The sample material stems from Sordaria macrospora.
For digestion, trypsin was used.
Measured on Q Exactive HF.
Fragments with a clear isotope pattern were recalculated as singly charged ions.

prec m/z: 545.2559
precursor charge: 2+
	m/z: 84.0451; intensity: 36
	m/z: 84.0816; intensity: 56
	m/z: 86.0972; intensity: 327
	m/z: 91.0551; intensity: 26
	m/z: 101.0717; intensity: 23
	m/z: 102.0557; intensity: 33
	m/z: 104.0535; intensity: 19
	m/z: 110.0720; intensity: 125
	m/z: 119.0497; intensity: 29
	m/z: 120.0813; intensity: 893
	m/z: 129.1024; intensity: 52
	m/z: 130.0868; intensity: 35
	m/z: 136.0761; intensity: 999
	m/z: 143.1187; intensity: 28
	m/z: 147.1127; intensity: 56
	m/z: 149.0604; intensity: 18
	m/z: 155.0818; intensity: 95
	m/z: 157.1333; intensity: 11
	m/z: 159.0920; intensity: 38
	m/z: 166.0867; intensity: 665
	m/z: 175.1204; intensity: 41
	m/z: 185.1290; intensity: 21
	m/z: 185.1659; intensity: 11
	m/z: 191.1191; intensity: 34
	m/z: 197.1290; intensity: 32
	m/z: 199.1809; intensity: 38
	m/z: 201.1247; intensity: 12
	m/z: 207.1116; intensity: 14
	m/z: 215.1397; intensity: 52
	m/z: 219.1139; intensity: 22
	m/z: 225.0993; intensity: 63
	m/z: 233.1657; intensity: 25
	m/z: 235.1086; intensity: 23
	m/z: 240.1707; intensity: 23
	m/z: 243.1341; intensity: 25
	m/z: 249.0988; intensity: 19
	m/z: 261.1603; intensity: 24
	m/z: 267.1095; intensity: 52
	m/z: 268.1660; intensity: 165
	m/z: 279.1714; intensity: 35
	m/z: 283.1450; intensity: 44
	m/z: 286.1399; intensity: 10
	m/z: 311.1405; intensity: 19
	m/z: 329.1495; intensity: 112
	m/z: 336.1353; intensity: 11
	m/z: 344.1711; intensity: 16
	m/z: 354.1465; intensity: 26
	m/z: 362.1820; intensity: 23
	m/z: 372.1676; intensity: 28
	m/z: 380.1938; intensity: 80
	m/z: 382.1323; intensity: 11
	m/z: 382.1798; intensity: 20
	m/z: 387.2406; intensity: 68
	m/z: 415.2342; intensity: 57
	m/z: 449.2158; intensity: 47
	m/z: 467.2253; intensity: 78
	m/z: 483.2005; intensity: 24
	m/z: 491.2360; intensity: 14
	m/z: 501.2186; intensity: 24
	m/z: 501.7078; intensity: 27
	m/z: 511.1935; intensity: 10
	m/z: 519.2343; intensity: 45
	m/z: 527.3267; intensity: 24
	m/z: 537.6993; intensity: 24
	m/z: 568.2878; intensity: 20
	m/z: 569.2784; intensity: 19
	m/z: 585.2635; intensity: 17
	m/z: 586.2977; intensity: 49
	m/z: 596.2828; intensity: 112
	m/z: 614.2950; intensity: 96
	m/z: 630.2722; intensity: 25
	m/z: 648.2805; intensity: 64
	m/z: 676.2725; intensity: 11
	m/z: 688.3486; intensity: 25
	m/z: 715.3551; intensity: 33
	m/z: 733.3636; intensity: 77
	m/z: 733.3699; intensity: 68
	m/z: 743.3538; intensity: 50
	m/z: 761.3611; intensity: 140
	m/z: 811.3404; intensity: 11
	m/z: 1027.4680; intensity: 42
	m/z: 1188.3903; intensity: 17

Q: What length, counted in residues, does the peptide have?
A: 8 residues in total.

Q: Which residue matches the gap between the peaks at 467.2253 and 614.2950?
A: They sit 147.0697 apart, and that matches phenylalanine (F) (residue mass 147.0684).

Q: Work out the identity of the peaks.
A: 166.0867 y1 +F, 329.1495 y2 +Y, 243.1341 b2 +IE, 380.1938 b3 +H, 467.2253 b4 +S, 614.2950 b5 +F, 761.3611 b6 +F, 311.1405 y2-H2O, 362.1820 b3-H2O, 449.2158 b4-H2O, 596.2828 b5-H2O, 743.3538 b6-H2O, 215.1397 a2, 586.2977 a5, 733.3699 a6, 207.1116 internal SF-CO, 225.0993 internal HS, 235.1086 internal SF, 249.0988 internal EH-H2O, 267.1095 internal EH, 372.1676 internal HSF, 519.2343 internal HSFF, 84.0451 imm E-H2O, 86.0972 imm L/I, 102.0557 imm E, 110.0720 imm H, 120.0813 imm F, 136.0761 imm Y

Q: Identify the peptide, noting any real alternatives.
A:
1. IEHSFFYF - 99%

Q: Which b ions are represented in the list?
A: b2, b3, b4, b5 and b6.